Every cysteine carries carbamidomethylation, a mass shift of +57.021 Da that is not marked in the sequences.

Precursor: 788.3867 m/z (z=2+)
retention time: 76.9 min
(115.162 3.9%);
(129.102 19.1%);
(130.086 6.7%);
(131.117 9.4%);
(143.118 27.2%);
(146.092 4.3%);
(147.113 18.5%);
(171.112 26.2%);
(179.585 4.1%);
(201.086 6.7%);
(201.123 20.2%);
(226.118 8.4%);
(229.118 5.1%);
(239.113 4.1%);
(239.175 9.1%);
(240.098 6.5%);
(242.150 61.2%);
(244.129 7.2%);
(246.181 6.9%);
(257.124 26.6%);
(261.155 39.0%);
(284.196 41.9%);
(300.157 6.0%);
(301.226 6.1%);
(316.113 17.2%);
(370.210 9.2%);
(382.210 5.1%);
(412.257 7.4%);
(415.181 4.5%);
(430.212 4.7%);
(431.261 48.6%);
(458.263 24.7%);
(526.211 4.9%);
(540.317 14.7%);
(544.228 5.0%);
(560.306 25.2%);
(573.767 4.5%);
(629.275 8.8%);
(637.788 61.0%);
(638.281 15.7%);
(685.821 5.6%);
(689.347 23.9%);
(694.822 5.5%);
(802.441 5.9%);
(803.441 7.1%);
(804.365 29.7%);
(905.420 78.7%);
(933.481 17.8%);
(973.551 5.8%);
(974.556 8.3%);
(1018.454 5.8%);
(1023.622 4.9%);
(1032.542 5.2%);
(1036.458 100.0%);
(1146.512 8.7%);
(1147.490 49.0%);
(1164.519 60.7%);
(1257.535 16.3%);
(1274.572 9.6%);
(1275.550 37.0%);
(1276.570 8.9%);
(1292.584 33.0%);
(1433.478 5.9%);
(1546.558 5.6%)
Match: GLIQQMTDEEGLNK, firm, 99%
Molecular formula: C65H110N18O25S; Calculated monoisotopic mass: 1574.7610 Da; Mass error: -1.4 ppm; Matched intensity: 78%; Cleavages seen: 11 of 13; From protein: Tyrosine--tRNA ligase 1 (tyrS1, P22326); Residues: 12-25; Protein's organism: Bacillus subtilis; Precursor neutral mass: 1574.759 Da; Residues the ladder does not order: G1-L2, G11-L12
Ion assignments: 129.102 [y_1-H2O+], 130.086 [y_1-NH3+], 143.118 [a_2+], 147.113 [y_1+], 171.112 [b_2+], 242.150 [IQ internal], 244.129 [y_2-NH3+], 257.124 [QQ internal], 261.155 [y_2+], 284.196 [b_3+], 300.157 [EGL internal], 316.113 [EEG internal], 370.210 [IQQ internal], 412.257 [b_4+], 431.261 [y_4+], 540.317 [b_5+], 560.306 [y_5+], 637.788 [y_11-H2O++], 638.281 [y_11-NH3++], 689.347 [y_6+], 694.822 [y_12-NH3++], 804.365 [y_7+], 905.420 [y_8+], 1018.454 [y_9-H2O+], 1036.458 [y_9+], 1146.512 [y_10-H2O+], 1147.490 [y_10-NH3+], 1164.519 [y_10+], 1274.572 [y_11-H2O+], 1275.550 [y_11-NH3+], 1292.584 [y_11+]

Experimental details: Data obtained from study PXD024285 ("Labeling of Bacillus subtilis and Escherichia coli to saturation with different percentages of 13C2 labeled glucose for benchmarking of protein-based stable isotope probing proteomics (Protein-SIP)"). The study covers Escherichia coli and Bacillus subtilis subsp. subtilis 6051-HGW. Recorded for this sample: strain: ATCC 6051; material: cells; medium: Bacillus minimal medium with glucose; treatment: glucose-2-13C labeling; dose: 0% 13C2 glucose (natural abundance). enzyme=trypsin. Instrument: Q Exactive Plus (fragmentation by HCD).